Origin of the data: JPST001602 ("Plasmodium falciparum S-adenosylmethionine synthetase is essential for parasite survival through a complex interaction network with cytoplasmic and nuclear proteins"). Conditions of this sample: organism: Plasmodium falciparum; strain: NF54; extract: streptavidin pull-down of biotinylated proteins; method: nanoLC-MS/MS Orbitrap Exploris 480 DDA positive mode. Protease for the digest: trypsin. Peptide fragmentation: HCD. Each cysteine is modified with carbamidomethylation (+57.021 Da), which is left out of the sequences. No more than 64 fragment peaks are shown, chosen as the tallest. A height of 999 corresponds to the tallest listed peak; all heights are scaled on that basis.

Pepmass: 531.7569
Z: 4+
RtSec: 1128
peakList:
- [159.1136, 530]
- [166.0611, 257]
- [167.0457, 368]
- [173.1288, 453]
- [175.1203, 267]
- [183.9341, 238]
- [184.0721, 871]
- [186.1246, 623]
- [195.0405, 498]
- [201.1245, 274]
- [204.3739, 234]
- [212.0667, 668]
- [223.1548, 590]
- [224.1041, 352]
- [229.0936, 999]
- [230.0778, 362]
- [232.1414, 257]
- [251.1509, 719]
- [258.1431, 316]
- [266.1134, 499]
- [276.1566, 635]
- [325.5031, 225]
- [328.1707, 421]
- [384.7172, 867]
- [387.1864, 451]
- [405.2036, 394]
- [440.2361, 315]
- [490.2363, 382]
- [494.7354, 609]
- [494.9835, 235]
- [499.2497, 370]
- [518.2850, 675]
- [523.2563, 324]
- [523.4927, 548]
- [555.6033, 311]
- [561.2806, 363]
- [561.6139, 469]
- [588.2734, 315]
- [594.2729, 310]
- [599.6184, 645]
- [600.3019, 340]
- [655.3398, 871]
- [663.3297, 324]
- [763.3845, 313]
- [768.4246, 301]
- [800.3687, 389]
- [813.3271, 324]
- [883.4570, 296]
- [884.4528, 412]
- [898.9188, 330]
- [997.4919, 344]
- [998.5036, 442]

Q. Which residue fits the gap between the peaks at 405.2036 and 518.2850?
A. The gap comes to 113.0814. The residue that fits is leucine or isoleucine (L/I), residue mass 113.0841.

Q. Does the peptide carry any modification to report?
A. No, nothing to report.

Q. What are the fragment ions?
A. {"y2 +EK": 276.1566, "y3 +E": 405.2036, "y4 +I": 518.2850, "y5 +H": 655.3398, "y5²⁺": 328.1707, "y6 +L": 768.4246, "y6²⁺": 384.7172, "y7 +D": 883.4570, "y8 +N": 997.4919, "y8²⁺": 499.2497, "y11²⁺ +DNV": 663.3297, "y13³⁺ +NK": 523.2563, "y14³⁺ +N": 561.2806, "y15²⁺ +D": 898.9188, "y15³⁺": 599.6184, "b2 +NN": 229.0936, "y2-H2O": 258.1431, "y3-H2O": 387.1864, "y8-H2O²⁺": 490.2363, "b2-NH3": 212.0667, "internal LH-CO": 223.1548, "internal DN": 230.0778, "internal LH": 251.1509, "y14³⁺ isotope": 561.6139}

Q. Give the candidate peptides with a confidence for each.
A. NNVDNNKDNVNDLHIEEK (prob. 99%)

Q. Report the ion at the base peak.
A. The signal at m/z 229.0936 corresponds to b2, namely the first 2 residues (NN), charge 1+.

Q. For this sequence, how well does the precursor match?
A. By calculation the m/z is 531.7543, which means an error of +5.0 ppm.

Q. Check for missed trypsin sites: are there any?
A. 1: after K7.